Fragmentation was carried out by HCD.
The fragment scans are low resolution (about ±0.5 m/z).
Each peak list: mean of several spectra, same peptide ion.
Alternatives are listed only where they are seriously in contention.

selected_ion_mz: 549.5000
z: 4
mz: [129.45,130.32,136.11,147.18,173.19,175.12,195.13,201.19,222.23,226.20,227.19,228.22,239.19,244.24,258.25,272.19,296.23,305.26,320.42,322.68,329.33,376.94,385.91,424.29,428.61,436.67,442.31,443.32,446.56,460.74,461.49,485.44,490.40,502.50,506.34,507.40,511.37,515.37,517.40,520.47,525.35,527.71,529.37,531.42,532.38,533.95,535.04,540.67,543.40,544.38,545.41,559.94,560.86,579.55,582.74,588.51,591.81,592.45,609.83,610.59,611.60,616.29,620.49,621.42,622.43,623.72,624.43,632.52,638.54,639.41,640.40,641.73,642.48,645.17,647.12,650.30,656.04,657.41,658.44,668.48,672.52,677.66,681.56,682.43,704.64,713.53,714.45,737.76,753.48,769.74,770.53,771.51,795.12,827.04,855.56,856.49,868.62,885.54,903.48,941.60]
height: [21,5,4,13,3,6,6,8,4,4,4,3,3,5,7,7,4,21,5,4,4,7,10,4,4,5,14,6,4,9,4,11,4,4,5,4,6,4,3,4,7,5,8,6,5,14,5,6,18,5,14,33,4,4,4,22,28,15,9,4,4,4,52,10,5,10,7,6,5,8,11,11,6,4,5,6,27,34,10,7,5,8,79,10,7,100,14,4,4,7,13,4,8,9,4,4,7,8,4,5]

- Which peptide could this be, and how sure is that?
  SRRDEM(+15.99)EFDGADLNTHGTK
Estimated probability: 99%

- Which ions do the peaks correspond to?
  y1 (147.18), b2-18 (226.20), b2 (244.24), y3 (305.26), y7^2 (385.91), y4-18 (424.29), y4 (442.31), b7^2 (460.74), b4 (515.37), y5 (543.40), y5 M+1 (544.38), prec-18^4 (545.41), b9^2 (591.81), b10^2 (620.49), y6-18 (639.41), y6-17 (640.40), b11^2 (656.04), y6 (657.41), y6 M+1 (658.44), b12^2 (713.53), y7-17 (753.48), y7 (770.53), y7 M+1 (771.51), b14^2 (827.04), y8 (885.54), b7-17 (903.48)

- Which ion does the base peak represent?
  m/z 713.53: b12^2, the first 12 residues (SRRDEMEFDGAD), charge 2+.